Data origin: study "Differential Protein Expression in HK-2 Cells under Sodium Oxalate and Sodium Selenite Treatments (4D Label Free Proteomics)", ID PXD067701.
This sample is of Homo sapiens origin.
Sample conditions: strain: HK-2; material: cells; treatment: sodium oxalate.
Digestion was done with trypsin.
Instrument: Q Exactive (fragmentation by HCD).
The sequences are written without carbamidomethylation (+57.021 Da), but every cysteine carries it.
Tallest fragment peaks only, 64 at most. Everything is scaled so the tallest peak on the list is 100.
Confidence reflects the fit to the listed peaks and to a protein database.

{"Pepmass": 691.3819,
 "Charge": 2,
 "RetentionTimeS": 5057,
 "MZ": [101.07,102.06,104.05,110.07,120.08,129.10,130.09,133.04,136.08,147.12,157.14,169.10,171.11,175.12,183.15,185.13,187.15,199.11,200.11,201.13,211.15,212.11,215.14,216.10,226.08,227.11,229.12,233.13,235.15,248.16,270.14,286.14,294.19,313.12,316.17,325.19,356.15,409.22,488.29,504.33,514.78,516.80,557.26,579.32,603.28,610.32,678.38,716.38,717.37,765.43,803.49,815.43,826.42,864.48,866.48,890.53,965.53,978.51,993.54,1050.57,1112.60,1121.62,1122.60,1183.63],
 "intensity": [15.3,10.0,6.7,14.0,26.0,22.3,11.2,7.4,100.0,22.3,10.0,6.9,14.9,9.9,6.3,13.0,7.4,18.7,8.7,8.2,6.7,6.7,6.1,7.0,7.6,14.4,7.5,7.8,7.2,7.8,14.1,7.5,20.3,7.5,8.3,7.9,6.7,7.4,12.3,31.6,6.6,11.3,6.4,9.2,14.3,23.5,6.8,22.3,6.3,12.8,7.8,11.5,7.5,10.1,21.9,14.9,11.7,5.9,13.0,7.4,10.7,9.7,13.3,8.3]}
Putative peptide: TPAFVSTVGIDFK
Assignment confidence: near certain
PTMs: none | Formula: C65H100N14O19 | Calculated monoisotopic mass: 1380.7289 Da | Error: +14.7 ppm | Cleavages seen: 9 of 12 | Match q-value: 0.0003 | Cleavage: one end was not made by the enzyme
Ion assignments: Imm-F at 120.08; y1 at 147.12; y1-H2O at 129.10; y8 at 866.48; y2 at 294.19; b2 at 199.11; a2 at 171.11; b3 at 270.14; y9 at 965.53; y1-NH3 at 130.09; y10 at 1112.60; y5 at 579.32; int. PAF at 316.17; y11 at 1183.63; int. GID at 286.14; y3 at 409.22; y6 at 678.38